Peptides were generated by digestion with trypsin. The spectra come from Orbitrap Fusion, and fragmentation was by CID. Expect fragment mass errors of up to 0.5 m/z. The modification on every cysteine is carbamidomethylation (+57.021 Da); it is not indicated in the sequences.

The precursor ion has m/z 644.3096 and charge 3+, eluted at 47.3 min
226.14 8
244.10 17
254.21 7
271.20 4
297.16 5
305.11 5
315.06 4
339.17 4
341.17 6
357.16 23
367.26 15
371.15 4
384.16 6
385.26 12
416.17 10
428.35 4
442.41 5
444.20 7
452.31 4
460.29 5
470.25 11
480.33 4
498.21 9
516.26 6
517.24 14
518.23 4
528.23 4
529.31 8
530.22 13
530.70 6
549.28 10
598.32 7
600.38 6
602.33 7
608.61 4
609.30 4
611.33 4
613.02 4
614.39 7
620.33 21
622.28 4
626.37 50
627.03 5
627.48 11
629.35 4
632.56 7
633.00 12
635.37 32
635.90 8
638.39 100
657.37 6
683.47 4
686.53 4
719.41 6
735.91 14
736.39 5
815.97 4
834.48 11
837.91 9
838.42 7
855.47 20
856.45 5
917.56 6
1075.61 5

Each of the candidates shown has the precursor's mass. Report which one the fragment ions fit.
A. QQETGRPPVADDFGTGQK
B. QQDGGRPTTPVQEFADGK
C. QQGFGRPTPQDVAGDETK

The answer is QQGFGRPTPQDVAGDETK, option C. The b and y ions that match come to 1 for A, 2 for B and 9 for C.

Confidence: firm
Assignments: [(549.28, "y5+"), (620.33, "y6+"), (719.41, "y7+"), (834.48, "y8+"), (530.22, "y10++"), (629.35, "y12++"), (735.91, "y14++"), (837.91, "y16++"), (602.33, "y6-H2O+"), (297.16, "b3-NH3+"), (444.20, "b4-NH3+"), (657.37, "b6-NH3+"), (855.47, "b8-NH3+"), (638.39, "precursor-H2O+++"), (856.45, "b8-NH3+ iso1")]